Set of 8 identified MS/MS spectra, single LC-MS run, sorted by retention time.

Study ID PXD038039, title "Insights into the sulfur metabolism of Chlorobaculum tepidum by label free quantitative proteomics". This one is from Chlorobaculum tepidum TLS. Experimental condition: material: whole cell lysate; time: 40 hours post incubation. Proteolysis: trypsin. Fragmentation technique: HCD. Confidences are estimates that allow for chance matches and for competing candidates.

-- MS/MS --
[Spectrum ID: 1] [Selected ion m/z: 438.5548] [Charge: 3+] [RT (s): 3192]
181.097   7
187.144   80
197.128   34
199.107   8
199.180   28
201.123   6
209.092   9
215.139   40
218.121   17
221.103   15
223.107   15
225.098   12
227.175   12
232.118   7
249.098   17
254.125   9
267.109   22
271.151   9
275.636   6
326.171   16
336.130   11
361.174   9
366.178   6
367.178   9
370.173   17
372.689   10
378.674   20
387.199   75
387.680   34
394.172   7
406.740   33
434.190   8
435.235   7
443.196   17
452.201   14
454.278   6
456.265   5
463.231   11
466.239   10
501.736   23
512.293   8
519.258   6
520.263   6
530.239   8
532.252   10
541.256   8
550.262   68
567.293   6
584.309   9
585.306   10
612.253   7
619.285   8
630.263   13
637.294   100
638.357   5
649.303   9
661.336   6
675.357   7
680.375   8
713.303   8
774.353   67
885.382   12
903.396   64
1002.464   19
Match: LTPVEHSYPDR (confidence 0.99)
Mods: none | Intensity explained: 70%
Labelled peaks: {"637.294": "y5", "187.144": "a2", "387.199": "y3", "550.262": "y4", "774.353": "y6", "903.396": "y7", "215.139": "b2", "387.680": "y6++", "197.128": "b2-H2O", "501.736": "y8++", "267.109": "EH internal", "378.674": "y6-H2O++", "1002.464": "y8", "443.196": "y7-H2O++", "370.173": "y3-NH3", "249.098": "EH-H2O internal", "326.171": "PVE internal", "452.201": "y7++", "225.098": "HS internal", "885.382": "y7-H2O", "463.231": "PVEH internal", "532.252": "y4-H2O", "367.178": "y9+++", "541.256": "y9-H2O++", "199.107": "TP internal", "619.285": "y5-H2O", "181.097": "TP-H2O internal", "366.178": "VEH internal", "275.636": "y4++"}

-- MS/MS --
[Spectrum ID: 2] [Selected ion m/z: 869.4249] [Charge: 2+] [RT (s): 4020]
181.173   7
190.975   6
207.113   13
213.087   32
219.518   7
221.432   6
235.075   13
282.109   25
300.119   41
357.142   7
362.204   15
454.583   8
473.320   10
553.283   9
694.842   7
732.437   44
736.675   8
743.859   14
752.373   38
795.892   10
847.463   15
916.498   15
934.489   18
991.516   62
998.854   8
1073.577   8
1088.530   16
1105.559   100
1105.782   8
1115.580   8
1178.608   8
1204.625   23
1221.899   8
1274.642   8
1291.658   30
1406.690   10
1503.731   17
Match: FSPDSVNGSDSTAGLKR (confidence 0.99)
Mods: none | Intensity explained: 80%
Labelled peaks: {"1105.559": "y11", "991.516": "y10", "732.437": "y7", "300.119": "SPD internal", "752.373": "y15++", "213.087": "PD internal", "1291.658": "y13", "282.109": "SPD-H2O internal", "1204.625": "y12", "934.489": "y9", "1503.731": "y15", "1088.530": "y11-NH3", "847.463": "y8", "743.859": "y15-NH3++", "207.113": "a2", "473.320": "y4", "1406.690": "y14", "795.892": "y16++", "553.283": "y11++", "1274.642": "y13-NH3", "694.842": "y14-H2O++"}

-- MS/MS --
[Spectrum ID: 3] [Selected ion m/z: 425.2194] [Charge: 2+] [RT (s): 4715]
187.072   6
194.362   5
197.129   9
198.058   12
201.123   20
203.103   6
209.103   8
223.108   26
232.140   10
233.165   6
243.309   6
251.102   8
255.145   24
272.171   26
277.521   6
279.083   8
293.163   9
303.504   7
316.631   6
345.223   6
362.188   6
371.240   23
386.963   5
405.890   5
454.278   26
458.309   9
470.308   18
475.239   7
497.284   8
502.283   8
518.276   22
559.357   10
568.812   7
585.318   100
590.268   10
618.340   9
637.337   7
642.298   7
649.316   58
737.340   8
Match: SIMM[Oxidation]VPR (confidence 0.85); or SIM[Oxidation]MVPR (confidence 0.15)
Mods: oxidation on M4 | Intensity explained: 53%
Labelled peaks under the best match: {"585.318": "y5-CH4SO", "649.316": "y5", "272.171": "y2", "454.278": "y4-CH4SO", "255.145": "y2-NH3", "371.240": "y3", "518.276": "y4", "201.123": "b2"}

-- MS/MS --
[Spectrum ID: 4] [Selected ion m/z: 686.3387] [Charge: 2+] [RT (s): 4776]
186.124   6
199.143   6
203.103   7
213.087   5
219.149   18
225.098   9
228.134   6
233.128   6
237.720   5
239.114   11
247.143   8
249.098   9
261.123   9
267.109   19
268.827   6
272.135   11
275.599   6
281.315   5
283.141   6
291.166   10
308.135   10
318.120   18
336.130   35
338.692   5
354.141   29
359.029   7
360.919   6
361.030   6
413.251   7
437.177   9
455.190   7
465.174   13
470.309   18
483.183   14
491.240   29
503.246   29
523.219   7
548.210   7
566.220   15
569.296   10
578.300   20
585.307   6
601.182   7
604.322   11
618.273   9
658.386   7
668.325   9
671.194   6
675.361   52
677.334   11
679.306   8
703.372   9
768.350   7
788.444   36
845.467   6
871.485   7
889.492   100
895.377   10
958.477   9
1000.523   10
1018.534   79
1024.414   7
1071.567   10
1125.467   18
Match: ESHETLAIAMNR (confidence 0.99)
Mods: none | Intensity explained: 61%
Labelled peaks: {"889.492": "y8", "1018.534": "y9", "675.361": "y6", "788.444": "y7", "336.130": "b3-H2O", "354.141": "b3", "491.240": "y4", "578.300": "y10++", "267.109": "HE internal", "566.220": "b5-H2O", "483.183": "b4", "465.174": "b4-H2O", "239.114": "HE-CO internal", "272.135": "y2-NH3", "604.322": "y5", "677.334": "precursor-H2O++", "1000.523": "y9-H2O", "569.296": "y10-H2O++", "249.098": "HE-H2O internal", "225.098": "SH internal", "679.306": "b6-H2O", "455.190": "a4", "768.350": "b7", "871.485": "y8-H2O"}
Probably co-isolated: NGKLNIIDPDSGK, 2+, precursor 685.87. Ions: y3 291.166, b4 413.251, y5 503.246, y6 618.273, y10 1071.567

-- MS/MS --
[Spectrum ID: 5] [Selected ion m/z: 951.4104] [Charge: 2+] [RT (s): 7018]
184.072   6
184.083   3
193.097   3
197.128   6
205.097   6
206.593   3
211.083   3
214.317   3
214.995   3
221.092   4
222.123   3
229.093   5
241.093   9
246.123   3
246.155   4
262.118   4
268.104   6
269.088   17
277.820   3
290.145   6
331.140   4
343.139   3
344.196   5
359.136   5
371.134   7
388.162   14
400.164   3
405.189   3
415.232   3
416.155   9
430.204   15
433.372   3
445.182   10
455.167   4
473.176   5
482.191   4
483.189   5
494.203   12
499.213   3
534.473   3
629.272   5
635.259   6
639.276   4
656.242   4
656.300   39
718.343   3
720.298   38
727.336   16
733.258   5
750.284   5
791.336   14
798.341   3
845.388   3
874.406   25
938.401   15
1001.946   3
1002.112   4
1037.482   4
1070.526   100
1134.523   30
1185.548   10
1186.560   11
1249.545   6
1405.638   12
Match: GNGGFGYDPVFAPEGM[Oxidation]DR (confidence 0.98)
Mods: oxidation on M16 | Intensity explained: 73%
Labelled peaks: {"1070.526": "y10-CH4SO", "656.300": "y6-CH4SO", "720.298": "y6", "1134.523": "y10", "874.406": "y8-CH4SO", "269.088": "b4-NH3", "727.336": "y7-CH4SO", "938.401": "y8", "430.204": "y4-CH4SO", "791.336": "y7", "494.203": "y4", "1405.638": "y13-CH4SO", "1186.560": "y11-CH4SO iso1", "1185.548": "y11-CH4SO", "416.155": "b5-NH3", "290.145": "y2", "268.104": "b4-H2O", "635.259": "b7-H2O", "1249.545": "y11", "229.093": "b3", "483.189": "FGYD internal", "473.176": "b6-NH3", "344.196": "PVF internal", "750.284": "b8-H2O", "1037.482": "y9", "262.118": "GGF internal", "415.232": "PVFA internal", "211.083": "b3-H2O"}

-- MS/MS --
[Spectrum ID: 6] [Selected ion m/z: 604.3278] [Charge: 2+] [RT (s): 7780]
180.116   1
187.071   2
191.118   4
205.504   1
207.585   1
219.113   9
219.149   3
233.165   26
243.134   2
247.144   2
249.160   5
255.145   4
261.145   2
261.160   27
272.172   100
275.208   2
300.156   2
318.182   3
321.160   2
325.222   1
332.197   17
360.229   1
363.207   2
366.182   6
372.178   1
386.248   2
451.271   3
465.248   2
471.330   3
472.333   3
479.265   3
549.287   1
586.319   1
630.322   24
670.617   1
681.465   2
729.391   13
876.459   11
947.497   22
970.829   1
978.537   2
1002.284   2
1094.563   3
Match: IFAFVGSVDPR (confidence 0.99)
Mods: none | Intensity explained: 86%
Labelled peaks: {"272.172": "y2", "261.160": "b2", "233.165": "a2", "630.322": "y6", "947.497": "y9", "332.197": "b3", "729.391": "y7", "876.459": "y8", "219.113": "FA internal", "366.182": "FAF internal", "191.118": "FA-CO internal", "255.145": "y2-NH3", "451.271": "a4", "479.265": "b4", "1094.563": "y10", "318.182": "AFV internal", "219.149": "FV-CO internal", "247.144": "FV internal", "465.248": "y9-H2O++"}

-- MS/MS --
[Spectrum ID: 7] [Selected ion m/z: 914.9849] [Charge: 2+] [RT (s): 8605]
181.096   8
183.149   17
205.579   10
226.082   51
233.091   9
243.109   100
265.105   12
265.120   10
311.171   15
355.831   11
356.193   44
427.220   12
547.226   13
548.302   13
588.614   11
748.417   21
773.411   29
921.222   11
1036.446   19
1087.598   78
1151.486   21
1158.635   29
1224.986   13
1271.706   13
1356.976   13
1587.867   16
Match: NQISDIAPLESLNSLSK (confidence 0.90)
Mods: none | Intensity explained: 60%
Labelled peaks: {"243.109": "b2", "1087.598": "y10", "226.082": "b2-NH3", "356.193": "b3", "1158.635": "y11", "748.417": "y7", "548.302": "y5", "1271.706": "y12", "427.220": "PLES internal"}

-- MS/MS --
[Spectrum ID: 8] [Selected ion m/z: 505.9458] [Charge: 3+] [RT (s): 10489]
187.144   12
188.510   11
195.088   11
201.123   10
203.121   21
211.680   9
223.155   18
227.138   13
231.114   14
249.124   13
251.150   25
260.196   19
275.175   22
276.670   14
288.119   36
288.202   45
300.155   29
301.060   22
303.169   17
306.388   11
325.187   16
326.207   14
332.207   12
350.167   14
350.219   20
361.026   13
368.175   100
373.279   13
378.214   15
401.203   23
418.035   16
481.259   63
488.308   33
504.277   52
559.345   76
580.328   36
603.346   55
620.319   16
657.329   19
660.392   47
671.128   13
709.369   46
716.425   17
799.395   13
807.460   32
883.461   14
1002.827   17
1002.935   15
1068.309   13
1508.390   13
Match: MVHIVEFTADLIK (confidence 0.99)
Mods: none | Intensity explained: 57%
Labelled peaks: {"368.175": "b3", "559.345": "y5", "481.259": "b4", "660.392": "y6", "709.369": "b6", "580.328": "b5", "288.119": "TAD internal", "488.308": "y4", "807.460": "y7", "300.155": "ADL internal", "251.150": "HI internal", "401.203": "TADL internal", "203.121": "a2", "350.219": "VHI internal", "260.196": "y2", "223.155": "HI-CO internal", "231.114": "b2", "350.167": "b3-H2O", "373.279": "y3", "249.124": "FT internal", "187.144": "y3++"}